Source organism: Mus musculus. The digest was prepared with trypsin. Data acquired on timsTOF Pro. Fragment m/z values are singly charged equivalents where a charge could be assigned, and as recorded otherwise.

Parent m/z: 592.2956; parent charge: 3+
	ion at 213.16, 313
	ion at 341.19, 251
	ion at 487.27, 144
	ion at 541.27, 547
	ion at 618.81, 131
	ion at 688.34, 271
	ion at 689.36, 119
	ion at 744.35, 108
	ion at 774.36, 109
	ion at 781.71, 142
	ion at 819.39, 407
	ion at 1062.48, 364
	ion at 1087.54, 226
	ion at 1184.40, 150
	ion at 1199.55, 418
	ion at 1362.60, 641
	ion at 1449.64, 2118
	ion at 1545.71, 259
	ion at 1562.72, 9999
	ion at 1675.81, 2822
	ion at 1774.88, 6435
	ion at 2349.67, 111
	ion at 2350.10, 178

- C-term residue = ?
  Lysine, symbol K.

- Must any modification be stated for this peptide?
  The answer is no.

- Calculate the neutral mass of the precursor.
  Mass (neutral) 1773.865 Da, computed as (m/z − 1.00728) × 3.

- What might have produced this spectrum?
  VLLSYHGWMFAEHGK
Posterior probability: 0.99
Competing matches: none

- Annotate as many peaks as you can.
  341.19: y(3)
541.27: y(5)
688.34: y(6)
819.39: y(7)
1062.48: y(9)
1199.55: y(10)
1362.60: y(11)
1449.64: y(12)
1562.72: y(13)
1675.81: y(14)
213.16: b(2)
1087.54: b(9)
1545.71: y(13)-NH3
1774.88: prec

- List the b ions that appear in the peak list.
  b2 and b9.

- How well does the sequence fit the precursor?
  The computed m/z is 592.2960; the error is therefore -0.6 ppm.